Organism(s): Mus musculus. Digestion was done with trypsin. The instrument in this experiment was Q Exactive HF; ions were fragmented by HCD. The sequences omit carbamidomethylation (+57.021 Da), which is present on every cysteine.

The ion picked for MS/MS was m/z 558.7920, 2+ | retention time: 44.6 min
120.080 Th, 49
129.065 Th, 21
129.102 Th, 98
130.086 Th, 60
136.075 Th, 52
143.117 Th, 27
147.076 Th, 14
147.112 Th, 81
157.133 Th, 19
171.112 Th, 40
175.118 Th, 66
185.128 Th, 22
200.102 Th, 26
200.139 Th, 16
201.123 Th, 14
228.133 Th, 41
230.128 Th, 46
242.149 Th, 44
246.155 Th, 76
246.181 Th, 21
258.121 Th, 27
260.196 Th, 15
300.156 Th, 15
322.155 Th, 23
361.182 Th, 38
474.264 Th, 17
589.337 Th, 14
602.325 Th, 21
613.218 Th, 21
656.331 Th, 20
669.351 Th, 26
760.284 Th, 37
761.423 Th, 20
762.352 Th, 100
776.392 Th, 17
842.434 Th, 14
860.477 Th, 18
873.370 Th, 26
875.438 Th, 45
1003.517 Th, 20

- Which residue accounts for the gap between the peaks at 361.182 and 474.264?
  Peak-to-peak difference 113.082; matches leucine or isoleucine (L/I), residue mass 113.084.

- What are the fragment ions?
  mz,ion
129.065,b2
175.118,y1
242.149,b3
246.155,y2
300.156,internal-LN[Deamidated]A
361.182,y3
474.264,y4
602.325,y5
762.352,y6
875.438,y7

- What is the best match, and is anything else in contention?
  AGIICQLN[Deamidated]AR, confident, 99%

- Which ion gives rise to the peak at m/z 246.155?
  The identity of the m/z 246.155 peak is y2: the last 2 residues (AR), charge 1+.